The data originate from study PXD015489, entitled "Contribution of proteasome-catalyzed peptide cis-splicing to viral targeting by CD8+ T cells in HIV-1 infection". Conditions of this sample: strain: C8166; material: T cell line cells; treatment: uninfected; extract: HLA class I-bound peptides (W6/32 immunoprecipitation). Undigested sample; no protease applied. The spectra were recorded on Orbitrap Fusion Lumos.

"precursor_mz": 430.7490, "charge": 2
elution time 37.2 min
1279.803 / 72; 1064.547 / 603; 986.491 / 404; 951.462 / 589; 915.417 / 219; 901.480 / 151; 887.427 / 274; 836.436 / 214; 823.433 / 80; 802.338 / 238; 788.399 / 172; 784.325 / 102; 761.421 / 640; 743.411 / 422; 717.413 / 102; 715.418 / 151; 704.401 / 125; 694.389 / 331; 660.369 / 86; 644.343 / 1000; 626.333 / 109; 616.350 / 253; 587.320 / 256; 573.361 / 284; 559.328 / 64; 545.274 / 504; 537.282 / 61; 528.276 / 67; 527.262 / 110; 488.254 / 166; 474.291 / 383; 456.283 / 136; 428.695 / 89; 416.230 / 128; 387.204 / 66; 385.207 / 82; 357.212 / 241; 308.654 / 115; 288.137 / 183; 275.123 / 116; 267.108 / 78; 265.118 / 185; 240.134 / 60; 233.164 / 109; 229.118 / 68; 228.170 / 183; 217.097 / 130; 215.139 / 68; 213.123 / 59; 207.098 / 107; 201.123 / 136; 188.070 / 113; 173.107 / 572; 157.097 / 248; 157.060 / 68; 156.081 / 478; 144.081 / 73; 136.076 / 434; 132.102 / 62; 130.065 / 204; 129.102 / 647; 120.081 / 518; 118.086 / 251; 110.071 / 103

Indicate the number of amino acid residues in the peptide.
Length: 8 residues.

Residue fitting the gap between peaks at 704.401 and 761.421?
Observed difference: 57.020. Matching residue: glycine (G). Residue mass: 57.021.

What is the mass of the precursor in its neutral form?
M = (m/z − 1.00728) × 2 = 859.483 Da.

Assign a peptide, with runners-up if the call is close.
VGMVKEVV (99%)

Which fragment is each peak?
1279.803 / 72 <unknown>; 1064.547 / 603 <unknown>; 986.491 / 404 <unknown>; 951.462 / 589 <unknown>; 915.417 / 219 <unknown>; 901.480 / 151 <unknown>; 887.427 / 274 <unknown>; 836.436 / 214 <unknown>; 823.433 / 80 <unknown>; 802.338 / 238 <unknown>; 788.399 / 172 <unknown>; 784.325 / 102 <unknown>; 761.421 / 640 <y7>; 743.411 / 422 <b7>; 717.413 / 102 <unknown>; 715.418 / 151 <a7>; 704.401 / 125 <y6>; 694.389 / 331 <unknown>; 660.369 / 86 <unknown>; 644.343 / 1000 <b6>; 626.333 / 109 <b6-H2O>; 616.350 / 253 <a6>; 587.320 / 256 <unknown>; 573.361 / 284 <y5>; 559.328 / 64 <unknown>; 545.274 / 504 <unknown>; 537.282 / 61 <unknown>; 528.276 / 67 <unknown>; 527.262 / 110 <unknown>; 488.254 / 166 <int. MVKE>; 474.291 / 383 <y4>; 456.283 / 136 <y4-H2O>; 428.695 / 89 <unknown>; 416.230 / 128 <int. GMVK>; 387.204 / 66 <b4>; 385.207 / 82 <unknown>; 357.212 / 241 <int. VKE>; 308.654 / 115 <unknown>; 288.137 / 183 <b3>; 275.123 / 116 <unknown>; 267.108 / 78 <unknown>; 265.118 / 185 <unknown>; 240.134 / 60 <unknown>; 233.164 / 109 <unknown>; 229.118 / 68 <unknown>; 228.170 / 183 <unknown>; 217.097 / 130 <unknown>; 215.139 / 68 <unknown>; 213.123 / 59 <unknown>; 207.098 / 107 <unknown>; 201.123 / 136 <unknown>; 188.070 / 113 <unknown>; 173.107 / 572 <unknown>; 157.097 / 248 <b2>; 157.060 / 68 <unknown>; 156.081 / 478 <unknown>; 144.081 / 73 <unknown>; 136.076 / 434 <unknown>; 132.102 / 62 <unknown>; 130.065 / 204 <unknown>; 129.102 / 647 <a2>; 120.081 / 518 <unknown>; 118.086 / 251 <y1>; 110.071 / 103 <unknown>

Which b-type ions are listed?
b2, b3, b4, b6 and b7.

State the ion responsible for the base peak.
Ion: b6. m/z: 644.343. Corresponds to the first 6 residues (VGMVKE), charge 1+.

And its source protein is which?
Nuclear receptor subfamily 4 group A member 2 (NR4A2, P43354), residues 326 to 333 (shared; other genes: 2).